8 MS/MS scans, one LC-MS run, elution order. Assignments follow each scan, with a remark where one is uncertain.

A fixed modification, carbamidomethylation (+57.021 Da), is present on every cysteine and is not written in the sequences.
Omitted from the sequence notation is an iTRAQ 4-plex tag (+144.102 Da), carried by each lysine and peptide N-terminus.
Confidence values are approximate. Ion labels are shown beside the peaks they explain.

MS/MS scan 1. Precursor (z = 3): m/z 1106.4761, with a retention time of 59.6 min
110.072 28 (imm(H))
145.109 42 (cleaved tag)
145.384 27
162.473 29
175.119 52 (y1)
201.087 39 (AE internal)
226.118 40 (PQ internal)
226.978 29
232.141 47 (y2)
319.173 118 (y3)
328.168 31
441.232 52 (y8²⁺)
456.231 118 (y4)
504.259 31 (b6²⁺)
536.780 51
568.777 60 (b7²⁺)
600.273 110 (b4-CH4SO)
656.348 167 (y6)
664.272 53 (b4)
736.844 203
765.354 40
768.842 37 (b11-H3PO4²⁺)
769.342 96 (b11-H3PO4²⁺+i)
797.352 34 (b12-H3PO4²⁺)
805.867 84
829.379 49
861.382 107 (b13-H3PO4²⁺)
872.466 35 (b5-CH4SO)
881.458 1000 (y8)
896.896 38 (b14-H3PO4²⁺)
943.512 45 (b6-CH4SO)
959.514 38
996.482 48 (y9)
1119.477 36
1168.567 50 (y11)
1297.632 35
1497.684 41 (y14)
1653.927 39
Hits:
- EM(ox)QDKAESES(ph)DGQAEETADPQSLHSGR at M+1, low, 50%
- EM(ox)QDKAES(ph)ESDGQAEETADPQSLHSGR at M+1, low, 45%

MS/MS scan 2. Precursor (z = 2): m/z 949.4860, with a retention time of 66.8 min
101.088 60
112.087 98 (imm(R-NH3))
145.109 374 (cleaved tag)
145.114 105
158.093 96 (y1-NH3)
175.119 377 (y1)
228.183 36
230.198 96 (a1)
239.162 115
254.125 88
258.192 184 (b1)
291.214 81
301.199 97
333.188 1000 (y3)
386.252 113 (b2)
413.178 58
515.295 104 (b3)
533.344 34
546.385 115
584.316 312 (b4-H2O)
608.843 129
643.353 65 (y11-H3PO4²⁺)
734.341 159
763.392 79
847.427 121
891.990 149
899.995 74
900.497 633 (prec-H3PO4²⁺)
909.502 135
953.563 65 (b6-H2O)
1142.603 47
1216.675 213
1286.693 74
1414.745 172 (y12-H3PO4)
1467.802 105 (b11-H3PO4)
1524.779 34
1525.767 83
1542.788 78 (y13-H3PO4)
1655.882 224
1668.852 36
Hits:
- LQESPKLS(ph)QAN(deam)GTR, low, 40%

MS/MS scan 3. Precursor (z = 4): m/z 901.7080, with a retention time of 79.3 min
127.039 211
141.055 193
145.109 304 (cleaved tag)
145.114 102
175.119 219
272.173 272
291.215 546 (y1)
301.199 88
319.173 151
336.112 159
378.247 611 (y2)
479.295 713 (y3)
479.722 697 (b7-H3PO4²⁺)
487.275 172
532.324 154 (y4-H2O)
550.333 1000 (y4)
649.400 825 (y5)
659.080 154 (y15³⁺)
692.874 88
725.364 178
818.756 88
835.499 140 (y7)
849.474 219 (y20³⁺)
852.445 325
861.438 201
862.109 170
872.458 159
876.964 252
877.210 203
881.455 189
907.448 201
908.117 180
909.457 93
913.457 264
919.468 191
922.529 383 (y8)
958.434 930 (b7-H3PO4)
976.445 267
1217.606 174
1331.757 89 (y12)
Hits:
- ESRQES(ph)DPEDDDVKKPALQSSVVATSK at M+2, low, 45%
- ES(ph)RQESDPEDDDVKKPALQSSVVATSK at M+2, low, 45%

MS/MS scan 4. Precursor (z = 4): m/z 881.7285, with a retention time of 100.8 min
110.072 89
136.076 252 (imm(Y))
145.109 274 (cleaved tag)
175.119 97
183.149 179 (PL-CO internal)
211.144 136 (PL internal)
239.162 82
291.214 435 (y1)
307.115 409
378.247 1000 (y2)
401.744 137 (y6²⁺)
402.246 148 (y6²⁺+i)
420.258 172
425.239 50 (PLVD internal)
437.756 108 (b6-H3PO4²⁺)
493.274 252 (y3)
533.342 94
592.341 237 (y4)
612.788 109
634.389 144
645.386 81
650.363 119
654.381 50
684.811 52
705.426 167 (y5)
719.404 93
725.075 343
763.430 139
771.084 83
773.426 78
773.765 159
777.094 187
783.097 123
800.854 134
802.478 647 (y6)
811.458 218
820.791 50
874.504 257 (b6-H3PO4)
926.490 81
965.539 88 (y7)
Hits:
- LKSGMS(ph)PEQSKTKPDSSIYPLVDSK at M+1, moderate, 65%
- LKS(ph)GMSPEQSKTKPDSSIYPLVDSK at M+1, very low, 20%

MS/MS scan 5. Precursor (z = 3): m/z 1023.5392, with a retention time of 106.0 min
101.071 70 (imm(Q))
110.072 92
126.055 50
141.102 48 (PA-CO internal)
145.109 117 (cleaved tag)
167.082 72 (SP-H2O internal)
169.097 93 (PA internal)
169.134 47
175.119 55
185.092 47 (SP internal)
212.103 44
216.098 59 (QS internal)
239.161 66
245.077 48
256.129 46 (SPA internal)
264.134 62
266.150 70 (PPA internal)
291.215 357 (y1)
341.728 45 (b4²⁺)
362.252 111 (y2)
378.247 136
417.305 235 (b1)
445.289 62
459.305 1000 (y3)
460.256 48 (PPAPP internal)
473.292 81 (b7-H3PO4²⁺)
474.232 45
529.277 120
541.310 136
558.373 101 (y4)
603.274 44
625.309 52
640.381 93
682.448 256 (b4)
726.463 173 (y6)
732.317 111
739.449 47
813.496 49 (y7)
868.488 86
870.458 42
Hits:
- KPPAPPS(ph)PVQSQSPSTNWSPAVPAK at M+1, moderate, 75%
- KPPAPPSPVQSQS(ph)PSTNWSPAVPAK at M+1, very low, 5%

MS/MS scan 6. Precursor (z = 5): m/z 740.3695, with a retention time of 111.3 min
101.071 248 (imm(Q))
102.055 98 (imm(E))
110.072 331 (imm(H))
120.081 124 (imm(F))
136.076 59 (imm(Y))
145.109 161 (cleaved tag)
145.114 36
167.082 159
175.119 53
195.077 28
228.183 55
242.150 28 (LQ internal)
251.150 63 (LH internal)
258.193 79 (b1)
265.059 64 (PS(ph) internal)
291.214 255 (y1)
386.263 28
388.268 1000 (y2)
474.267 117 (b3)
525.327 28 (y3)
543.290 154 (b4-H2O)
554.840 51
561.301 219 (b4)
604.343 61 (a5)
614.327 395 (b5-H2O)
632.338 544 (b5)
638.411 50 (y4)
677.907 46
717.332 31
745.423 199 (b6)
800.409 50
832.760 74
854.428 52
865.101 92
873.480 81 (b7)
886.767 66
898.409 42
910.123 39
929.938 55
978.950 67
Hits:
- ISESALQPS(ph)PPPRGDYDDEVFM(ox)KDLHPK at M+1, moderate, 80%
- ISESALQPSPPPRGDY(ph)DDEVFM(ox)KDLHPK at M+1, very low, 5%

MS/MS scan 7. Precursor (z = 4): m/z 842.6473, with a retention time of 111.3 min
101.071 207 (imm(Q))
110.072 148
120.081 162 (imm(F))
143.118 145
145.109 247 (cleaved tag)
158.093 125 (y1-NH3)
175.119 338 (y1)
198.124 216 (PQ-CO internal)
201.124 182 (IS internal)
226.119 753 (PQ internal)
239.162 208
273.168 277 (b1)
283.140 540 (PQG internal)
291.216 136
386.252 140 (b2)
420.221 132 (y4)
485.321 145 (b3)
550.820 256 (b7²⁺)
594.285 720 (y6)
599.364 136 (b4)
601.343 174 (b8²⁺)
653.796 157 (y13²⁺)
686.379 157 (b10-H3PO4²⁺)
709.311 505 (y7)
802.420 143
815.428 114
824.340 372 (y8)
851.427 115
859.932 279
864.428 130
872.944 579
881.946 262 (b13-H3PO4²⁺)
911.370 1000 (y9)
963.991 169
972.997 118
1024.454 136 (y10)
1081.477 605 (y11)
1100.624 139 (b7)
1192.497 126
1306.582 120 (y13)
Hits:
- QLVNNKDTTS(ph)FEDISPQGISDDSSTGSR at M+1, low, 55%
- QLVNNKDTT(ph)SFEDISPQGISDDSSTGSR at M+1, very low, 35%
- QLVNNKDT(ph)TSFEDISPQGISDDSSTGSR at M+1, very low, 5%

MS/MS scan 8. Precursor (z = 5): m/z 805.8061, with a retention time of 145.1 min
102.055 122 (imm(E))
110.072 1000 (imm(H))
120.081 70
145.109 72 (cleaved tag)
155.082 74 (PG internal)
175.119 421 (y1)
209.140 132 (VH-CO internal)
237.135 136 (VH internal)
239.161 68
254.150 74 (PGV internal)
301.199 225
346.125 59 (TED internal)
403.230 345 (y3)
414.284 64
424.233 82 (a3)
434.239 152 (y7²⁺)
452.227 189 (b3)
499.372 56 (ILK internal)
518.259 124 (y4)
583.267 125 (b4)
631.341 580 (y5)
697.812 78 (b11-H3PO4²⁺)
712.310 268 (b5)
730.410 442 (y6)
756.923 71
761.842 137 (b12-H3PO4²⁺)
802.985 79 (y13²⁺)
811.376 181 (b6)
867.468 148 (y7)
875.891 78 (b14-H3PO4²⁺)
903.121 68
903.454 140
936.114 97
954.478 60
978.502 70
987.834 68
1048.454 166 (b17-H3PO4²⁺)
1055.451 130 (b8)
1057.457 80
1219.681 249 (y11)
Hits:
- GSYMEVEDNRS(ph)QVETEDLILKPGVVHVIDIDR at M+1, very high, 98%

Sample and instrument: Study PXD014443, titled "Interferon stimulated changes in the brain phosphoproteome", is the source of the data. Sample source (organism): Mus musculus. Experimental condition: material: primary astrocytes; extract: singly phosphorylated peptides; fraction: 2. Enzyme: trypsin. Spectrometer: Q Exactive.